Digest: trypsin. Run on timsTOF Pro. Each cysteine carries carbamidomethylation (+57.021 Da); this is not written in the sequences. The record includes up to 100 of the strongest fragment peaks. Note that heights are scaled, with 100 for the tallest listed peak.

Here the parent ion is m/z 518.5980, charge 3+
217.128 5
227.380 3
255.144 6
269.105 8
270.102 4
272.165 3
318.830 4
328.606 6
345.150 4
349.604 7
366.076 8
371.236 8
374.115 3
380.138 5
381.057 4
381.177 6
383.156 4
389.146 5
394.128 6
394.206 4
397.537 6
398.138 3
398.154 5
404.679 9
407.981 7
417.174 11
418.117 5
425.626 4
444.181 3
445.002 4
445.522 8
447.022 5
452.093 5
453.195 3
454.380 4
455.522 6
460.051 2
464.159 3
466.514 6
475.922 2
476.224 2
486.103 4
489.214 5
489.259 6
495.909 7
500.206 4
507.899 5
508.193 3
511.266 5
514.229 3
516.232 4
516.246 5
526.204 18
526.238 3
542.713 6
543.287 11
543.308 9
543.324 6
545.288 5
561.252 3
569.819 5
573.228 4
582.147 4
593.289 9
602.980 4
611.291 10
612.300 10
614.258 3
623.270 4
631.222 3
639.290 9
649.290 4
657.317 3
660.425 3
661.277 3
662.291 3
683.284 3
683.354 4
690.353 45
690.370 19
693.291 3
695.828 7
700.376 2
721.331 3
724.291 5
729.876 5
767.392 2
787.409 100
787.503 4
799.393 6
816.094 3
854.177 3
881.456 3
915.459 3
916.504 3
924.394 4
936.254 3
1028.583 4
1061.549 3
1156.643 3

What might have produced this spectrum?
HMEQLKPFGDVPR - 99%

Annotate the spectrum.
255.144 is y2-17 | 269.105 is b2 | 371.236 is y3 | 380.138 is b3-18 | 389.146 is int. MEQ | 394.206 is y7^2 | 398.154 is b3 | 417.174 is int. PFGD | 508.193 is b4-18 | 516.246 is int. PFGDV | 526.204 is b4 | 543.287 is y5 | 569.819 is y10-18^2 | 611.291 is a5 | 639.290 is b5 | 690.353 is y6 | 767.392 is b6 | 787.409 is y7 | 1028.583 is y9 | 1156.643 is y10

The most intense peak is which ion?
Ion y7 is the peak at m/z 787.409: the last 7 residues (PFGDVPR), charge 1+.

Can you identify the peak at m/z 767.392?
The m/z 767.392 peak is b6, meaning the first 6 residues (HMEQLK), charge 1+.